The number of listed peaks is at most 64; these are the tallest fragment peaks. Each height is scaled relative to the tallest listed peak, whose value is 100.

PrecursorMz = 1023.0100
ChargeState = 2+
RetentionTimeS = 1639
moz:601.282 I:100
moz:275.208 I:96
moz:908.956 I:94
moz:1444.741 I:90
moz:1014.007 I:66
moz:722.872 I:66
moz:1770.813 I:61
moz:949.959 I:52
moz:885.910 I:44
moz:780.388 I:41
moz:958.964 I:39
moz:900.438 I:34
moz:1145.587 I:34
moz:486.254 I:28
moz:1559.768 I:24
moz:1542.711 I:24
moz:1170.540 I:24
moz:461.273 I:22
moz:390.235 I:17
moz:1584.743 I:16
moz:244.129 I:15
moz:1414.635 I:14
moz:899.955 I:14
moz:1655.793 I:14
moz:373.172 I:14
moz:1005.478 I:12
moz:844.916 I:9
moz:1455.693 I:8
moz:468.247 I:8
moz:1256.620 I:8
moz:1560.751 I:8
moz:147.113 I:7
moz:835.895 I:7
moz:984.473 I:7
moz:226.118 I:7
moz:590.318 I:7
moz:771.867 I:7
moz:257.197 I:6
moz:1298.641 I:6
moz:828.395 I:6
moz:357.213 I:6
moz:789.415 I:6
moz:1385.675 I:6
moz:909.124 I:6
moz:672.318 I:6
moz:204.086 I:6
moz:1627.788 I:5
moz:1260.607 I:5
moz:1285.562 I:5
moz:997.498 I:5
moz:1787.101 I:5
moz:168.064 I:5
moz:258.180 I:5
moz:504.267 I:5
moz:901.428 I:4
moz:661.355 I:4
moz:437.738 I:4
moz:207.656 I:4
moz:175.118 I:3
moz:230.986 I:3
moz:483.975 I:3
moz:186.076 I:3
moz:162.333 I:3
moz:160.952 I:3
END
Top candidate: LDKEN(+0.98)AIDRAEQAEADKK
Confidence: 50%
Lower-ranked matches: LDKEN(+0.98)ALDRAEQAEADKK [50%]
I/L variants: identical fragment masses.
Observed mass: 2044.005 Da
Peak labels under the best match: 601.282: b5 | 275.208: y2 | 908.956: y16++ | 1444.741: y13 | 1014.007: parent-H2O++ | 722.872: y13++ | 1770.813: b16 | 949.959: b17++ | 885.910: b16++ | 780.388: y14++ | 900.438: b8 | 1145.587: y10 | 486.254: b4 | 1559.768: y14 | 461.273: y4 | 390.235: y3 | 1584.743: b14 | 244.129: int. DK | 899.955: y16-H2O++ | 1655.793: b15 | 373.172: int. DKE | 844.916: y15++ | 1455.693: b13 | 468.247: b4-H2O | 1256.620: b11 | 147.113: y1 | 835.895: y15-H2O++ | 590.318: y5 | 771.867: y14-NH3++ | 257.197: y2-H2O | 828.395: b15++ | 357.213: b3 | 789.415: y7 | 672.318: b6 | 1627.788: a15 | 1260.607: y11 | 258.180: y2-NH3 | 901.428: y8-NH3 | 661.355: y6

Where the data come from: The sample material stems from Homo sapiens. Sample details: material: saphenous vein tissue; clinical group: normal saphenous vein; extract: 4 M guanidine hydrochloride extract. Proteolysis was carried out with trypsin. Which fragmentation method? HCD.